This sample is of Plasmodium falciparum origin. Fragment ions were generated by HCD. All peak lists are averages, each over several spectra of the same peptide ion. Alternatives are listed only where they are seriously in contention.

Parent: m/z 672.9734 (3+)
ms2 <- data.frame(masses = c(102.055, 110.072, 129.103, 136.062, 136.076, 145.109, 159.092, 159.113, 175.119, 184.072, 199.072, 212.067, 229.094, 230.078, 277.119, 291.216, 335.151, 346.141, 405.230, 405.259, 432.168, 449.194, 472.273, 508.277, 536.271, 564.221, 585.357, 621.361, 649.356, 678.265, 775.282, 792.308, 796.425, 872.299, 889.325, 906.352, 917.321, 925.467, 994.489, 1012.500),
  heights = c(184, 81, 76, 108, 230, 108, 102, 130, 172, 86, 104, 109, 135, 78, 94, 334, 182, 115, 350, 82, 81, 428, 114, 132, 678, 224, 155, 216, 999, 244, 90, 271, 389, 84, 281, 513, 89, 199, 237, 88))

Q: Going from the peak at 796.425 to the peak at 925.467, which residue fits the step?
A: Measured gap 129.042 versus residue mass 129.043: a match to glutamate (E).

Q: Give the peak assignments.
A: 175.119 y1 | 335.151 y2 | 449.194 y3 | 564.221 y4 | 678.265 y5 | 792.308 y6 | 906.352 y7 | 405.230 b2 | 536.271 b3 | 649.356 b4 | 796.425 b5 | 925.467 b6 | 1012.500 b7 | 432.168 y3-NH3 | 775.282 y6-NH3 | 889.325 y7-NH3 | 472.273 b3-CH4SO | 585.357 b4-CH4SO | 994.489 b7-H2O | 508.277 a3 | 621.361 a4 | 229.094 internal NN | 230.078 internal ND | 277.119 internal FE | 102.055 imm. E | 145.109 cleaved tag

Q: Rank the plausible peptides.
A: (+144.10)-LM(+15.99)MLFESVNNNDNC(+57.02)R
Certainty: probable

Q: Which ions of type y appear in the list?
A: y1, y2, y3, y4, y5, y6 and y7.

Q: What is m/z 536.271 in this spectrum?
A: m/z 536.271: b3, the first 3 residues (LMM), charge 1+.